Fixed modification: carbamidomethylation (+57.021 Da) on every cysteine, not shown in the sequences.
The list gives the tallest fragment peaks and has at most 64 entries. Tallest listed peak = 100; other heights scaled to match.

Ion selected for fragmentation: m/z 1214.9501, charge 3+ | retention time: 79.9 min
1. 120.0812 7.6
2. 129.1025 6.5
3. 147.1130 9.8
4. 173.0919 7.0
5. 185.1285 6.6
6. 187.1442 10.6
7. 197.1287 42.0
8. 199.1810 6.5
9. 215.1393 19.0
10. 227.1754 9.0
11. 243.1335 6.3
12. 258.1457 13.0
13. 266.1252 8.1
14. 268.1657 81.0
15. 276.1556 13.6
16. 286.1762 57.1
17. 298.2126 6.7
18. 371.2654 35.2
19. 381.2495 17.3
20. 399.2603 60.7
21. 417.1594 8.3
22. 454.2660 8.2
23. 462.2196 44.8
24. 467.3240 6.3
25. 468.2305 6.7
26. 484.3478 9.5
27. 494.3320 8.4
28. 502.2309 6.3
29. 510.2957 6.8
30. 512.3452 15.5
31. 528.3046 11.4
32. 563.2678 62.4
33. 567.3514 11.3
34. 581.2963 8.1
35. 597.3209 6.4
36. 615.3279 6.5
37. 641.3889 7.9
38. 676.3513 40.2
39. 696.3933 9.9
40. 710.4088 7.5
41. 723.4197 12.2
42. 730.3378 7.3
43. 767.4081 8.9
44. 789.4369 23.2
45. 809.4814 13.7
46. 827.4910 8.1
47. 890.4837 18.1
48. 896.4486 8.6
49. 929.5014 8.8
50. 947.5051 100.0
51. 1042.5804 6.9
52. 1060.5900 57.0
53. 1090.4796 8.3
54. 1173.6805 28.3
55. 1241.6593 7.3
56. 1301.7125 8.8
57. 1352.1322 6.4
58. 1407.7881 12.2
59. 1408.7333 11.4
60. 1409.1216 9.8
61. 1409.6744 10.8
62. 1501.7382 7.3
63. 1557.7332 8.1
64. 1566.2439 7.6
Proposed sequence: LTALIESVLTTHQPTW[+31.9898]DDCQQLLGTLLTGEEK
Conf.: moderate
Competing matches: none
Neutral mass: 3641.828 Da
Ions assigned: [(129.10, "y1-H2O"), (147.11, "y1"), (173.09, "TA internal"), (185.13, "AL internal"), (187.14, "a2"), (197.13, "b2-H2O"), (199.18, "LI-CO internal"), (215.14, "b2"), (227.18, "LI internal"), (243.13, "IE internal"), (258.15, "y2-H2O"), (266.13, "HQ internal"), (268.17, "b3-H2O"), (276.16, "y2"), (286.18, "b3"), (298.21, "ALI internal"), (371.27, "a4"), (381.25, "b4-H2O"), (399.26, "b4"), (417.16, "TGEE internal"), (462.22, "y4"), (484.35, "a5"), (494.33, "b5-H2O"), (512.35, "b5"), (563.27, "y5"), (641.39, "b6"), (676.35, "y6"), (710.41, "b7-H2O"), (789.44, "y7"), (809.48, "b8-H2O"), (827.49, "b8"), (890.48, "y8"), (929.50, "y9-H2O"), (947.51, "y9"), (1042.58, "y10-H2O"), (1060.59, "y10"), (1173.68, "y11"), (1352.13, "y23^2"), (1407.79, "b13"), (1501.74, "y26^2"), (1557.73, "y27-NH3^2"), (1566.24, "y27^2")]

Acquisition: The study covers Homo sapiens and Mus musculus. Sample details: strain: AsPC-1 (pancreatic cancer cell line); material: exosomes from cell culture supernatant; extract: sequential ultracentrifugation, tryptic digest. enzyme=trypsin. Ions fragmented via HCD.